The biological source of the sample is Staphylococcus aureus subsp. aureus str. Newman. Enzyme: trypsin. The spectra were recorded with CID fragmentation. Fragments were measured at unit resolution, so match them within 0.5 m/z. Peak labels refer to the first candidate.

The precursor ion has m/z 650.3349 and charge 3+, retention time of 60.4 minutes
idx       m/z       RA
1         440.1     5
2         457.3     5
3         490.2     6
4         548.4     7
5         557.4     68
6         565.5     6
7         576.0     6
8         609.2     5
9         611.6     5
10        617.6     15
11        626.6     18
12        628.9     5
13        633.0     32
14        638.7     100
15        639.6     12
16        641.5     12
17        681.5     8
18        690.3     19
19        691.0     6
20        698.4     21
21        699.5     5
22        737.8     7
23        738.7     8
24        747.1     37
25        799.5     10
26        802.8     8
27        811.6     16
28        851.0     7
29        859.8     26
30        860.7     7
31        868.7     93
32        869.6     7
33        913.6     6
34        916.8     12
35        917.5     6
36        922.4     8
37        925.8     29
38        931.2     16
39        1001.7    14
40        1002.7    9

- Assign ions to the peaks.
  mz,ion
641.5,y5
698.4,y6
799.5,y7
913.6,y8
690.3,y12(2+)
747.1,y13(2+)
811.6,y14(2+)
868.7,y15(2+)
925.8,y16(2+)
490.2,b8(2+)
576.0,b10(2+)
626.6,b11(2+)
617.6,y16(3+) or b11-H2O(2+)
681.5,y6-NH3 or y12-H2O(2+)
699.5,y6 isotope

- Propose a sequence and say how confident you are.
  VNNEIR[Label:13C(6)15N(4)]QDGNTGEMILK[Label:13C(6)15N(2)] (prob. 0.99)

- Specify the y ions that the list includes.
  y5, y6, y7, y8, y12, y13, y14, y15 and y16.

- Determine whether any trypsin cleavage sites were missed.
  No.